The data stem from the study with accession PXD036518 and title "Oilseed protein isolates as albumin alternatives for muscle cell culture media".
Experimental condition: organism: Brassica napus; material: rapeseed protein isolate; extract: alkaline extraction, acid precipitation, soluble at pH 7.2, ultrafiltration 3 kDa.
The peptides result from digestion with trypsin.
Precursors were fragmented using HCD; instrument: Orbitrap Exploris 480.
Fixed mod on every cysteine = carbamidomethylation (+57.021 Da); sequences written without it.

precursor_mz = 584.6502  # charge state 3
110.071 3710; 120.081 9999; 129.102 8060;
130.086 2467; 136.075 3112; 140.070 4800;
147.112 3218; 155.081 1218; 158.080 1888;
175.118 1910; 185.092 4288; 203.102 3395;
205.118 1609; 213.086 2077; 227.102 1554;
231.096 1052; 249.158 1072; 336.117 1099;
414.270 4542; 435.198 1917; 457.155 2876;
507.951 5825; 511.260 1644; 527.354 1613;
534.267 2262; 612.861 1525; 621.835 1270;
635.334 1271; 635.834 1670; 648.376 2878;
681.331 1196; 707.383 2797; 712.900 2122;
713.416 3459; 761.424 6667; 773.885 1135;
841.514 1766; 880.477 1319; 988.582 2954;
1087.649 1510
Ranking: {"ETPEAHVFKADLPGLK": 0.80, "ETPEAHVFKADIPGLK": 0.20}
I/L variants: identical fragment masses.
Observed mass: 1750.929 Da
Assignments for the leading candidate: Imm-H = 110.071, Imm-F = 120.081, y1-H2O = 129.102, y1-NH3 = 130.086, y1 = 147.112, internal-PG = 155.081, a2 = 203.102, b2-H2O = 213.086, internal-PE = 227.102, b2 = 231.096, y4 = 414.270, internal-PEAH = 435.198, y14^3 = 507.951, b9-H2O^2 = 511.260, y5 = 527.354, internal-PEAHV = 534.267, y11^2 = 612.861, y12^2 = 648.376, internal-PEAHVF = 681.331, y13^2 = 712.900, y7 = 713.416, y14^2 = 761.424, y8 = 841.514, y9 = 988.582, y10 = 1087.649